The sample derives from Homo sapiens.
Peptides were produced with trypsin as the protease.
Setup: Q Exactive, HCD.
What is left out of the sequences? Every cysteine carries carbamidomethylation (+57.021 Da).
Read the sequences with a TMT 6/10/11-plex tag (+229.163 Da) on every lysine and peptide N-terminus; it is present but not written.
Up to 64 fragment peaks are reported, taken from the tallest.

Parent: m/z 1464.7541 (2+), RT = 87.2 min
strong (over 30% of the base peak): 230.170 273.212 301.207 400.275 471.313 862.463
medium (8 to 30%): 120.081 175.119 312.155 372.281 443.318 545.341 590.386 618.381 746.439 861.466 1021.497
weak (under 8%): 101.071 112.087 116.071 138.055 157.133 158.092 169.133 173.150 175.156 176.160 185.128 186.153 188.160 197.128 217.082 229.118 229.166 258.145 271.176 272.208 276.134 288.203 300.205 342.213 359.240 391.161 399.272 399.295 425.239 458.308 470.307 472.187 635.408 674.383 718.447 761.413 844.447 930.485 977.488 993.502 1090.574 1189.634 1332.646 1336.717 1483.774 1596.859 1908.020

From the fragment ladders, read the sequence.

Precursor at m/z 1464.7541 and 2+, hence neutral mass 2927.494 Da.

y ladder from the C-terminus, baseline water + proton = 19.018:
y1 175.119: +156.101 = R
y2 288.203: +113.084 = L/I
y3 359.240: +71.037 = A
y4 458.308: +99.068 = V
y5 545.341: +87.033 = S
y6 674.383: +129.042 = E
y7 761.413: +87.030 = S
y8 862.463: +101.050 = T
y9 977.488: +115.025 = D
y10 1090.574: +113.086 = L/I
y11 1189.634: +99.060 = V
y12 1336.717: +147.083 = F
y13 1483.774: +147.057 = F
y14 1596.859: +113.085 = L/I
y? 1908.020: +311.161 = unidentified residues
Remaining mass between the last y ion and MH+: 1020.48 = unidentified residues

b ions: N-terminus first, starting mass one proton (1.007):
b1 301.207: +300.200 = A with the terminal +229.16
b2 400.275: +99.068 = V
b3 471.313: +71.038 = A
b4 618.381: +147.068 = F
b5 746.439: +128.058 = Q
b6 861.466: +115.027 = D
b7 1021.497: +160.031 = C(+57.02)
b? 1332.646: +311.149 = unidentified residues

These singly charged ions give only part of the sequence: AVAFQDC[gap 311.149]LFFVLDTSESVALR. L = Leu or Ile.

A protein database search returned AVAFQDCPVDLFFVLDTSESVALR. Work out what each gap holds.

311.149: PVD, 311.148 by calculation
Its calculated mass is 2927.494 Da, and the precursor gives 2927.494.

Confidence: 99%
Interpreted peaks: imm Q 101.07 | imm R-17 112.09 | imm F 120.08 | AL-28 internal 157.13 | y1-17 158.09 | PV-28 internal 169.13 | y1 175.12 | AL internal 185.13 | PV internal 197.13 | DT internal 217.08 | DL internal 229.12 | tag ion 230.17 | SVA internal 258.15 | y2-17 271.18 | a1 273.21 | FQ internal 276.13 | y2 288.20 | b1 301.21 | PVD internal 312.16 | y3-17 342.21 | y3 359.24 | a2 372.28 | FQD internal 391.16 | b2 400.28 | PVDL internal 425.24 | a3 443.32 | y4 458.31 | b3 471.31 | DCPV internal 472.19 | y5 545.34 | a4 590.39 | b4 618.38 | y6 674.38 | a5 718.45 | b5 746.44 | y7 761.41 | b6-17 844.45 | b6 861.47 | y8 862.46 | y9 977.49 | a7 993.50 | b7 1021.50 | y10 1090.57 | y11 1189.63 | b10 1332.65 | y12 1336.72 | y13 1483.77 | y14 1596.86 | y17 1908.02